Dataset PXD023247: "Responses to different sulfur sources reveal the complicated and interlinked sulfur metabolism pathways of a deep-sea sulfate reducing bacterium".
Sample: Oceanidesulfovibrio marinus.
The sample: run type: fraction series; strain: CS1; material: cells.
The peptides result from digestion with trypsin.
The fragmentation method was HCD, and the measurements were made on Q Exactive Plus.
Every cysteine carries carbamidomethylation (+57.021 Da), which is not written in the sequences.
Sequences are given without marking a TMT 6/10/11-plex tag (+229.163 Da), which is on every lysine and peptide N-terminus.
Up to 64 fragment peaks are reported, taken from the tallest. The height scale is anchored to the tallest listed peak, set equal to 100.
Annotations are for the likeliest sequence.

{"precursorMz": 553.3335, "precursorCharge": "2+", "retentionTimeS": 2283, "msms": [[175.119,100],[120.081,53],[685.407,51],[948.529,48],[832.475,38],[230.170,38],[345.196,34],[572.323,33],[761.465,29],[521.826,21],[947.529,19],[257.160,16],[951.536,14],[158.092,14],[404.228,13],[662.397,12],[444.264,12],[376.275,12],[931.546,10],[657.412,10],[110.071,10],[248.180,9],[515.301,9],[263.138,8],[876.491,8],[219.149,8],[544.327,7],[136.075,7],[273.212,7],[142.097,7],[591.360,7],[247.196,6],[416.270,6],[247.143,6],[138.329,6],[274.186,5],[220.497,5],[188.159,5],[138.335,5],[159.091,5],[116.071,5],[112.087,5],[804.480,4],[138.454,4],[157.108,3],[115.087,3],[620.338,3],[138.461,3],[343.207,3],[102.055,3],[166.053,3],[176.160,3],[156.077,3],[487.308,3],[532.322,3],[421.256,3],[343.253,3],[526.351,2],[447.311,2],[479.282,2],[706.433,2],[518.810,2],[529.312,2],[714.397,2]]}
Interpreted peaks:
- imm R-NH3, 112.087
- imm F, 120.081
- y1-H2O, 157.108
- y1-NH3, 158.092
- y1, 175.119
- internal FV-CO, 219.149
- cleaved tag, 230.170
- internal FV, 247.143
- y2-NH3, 257.160
- y2, 274.186
- b1, 345.196
- y3-NH3, 404.228
- a2, 416.270
- y3, 421.256
- b2, 444.264
- a3, 487.308
- b3, 515.301
- precursor-H2O^2, 544.327
- b4, 572.323
- y5, 591.360
- a5, 657.412
- y6, 662.397
- b5, 685.407
- y7, 761.465
- a6, 804.480
- b6, 832.475
- b7, 931.546
Possible peptides:
* DVAGIFVR	99%
Modifications: only the fixed ones
Chemical formula: C48[13C]4H85N12[15N]O13
Calculated monoisotopic mass: 1104.6494 Da
Intensity explained: 67%
Bond coverage: 7 of 7
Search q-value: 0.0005
Stretches of unproven order: none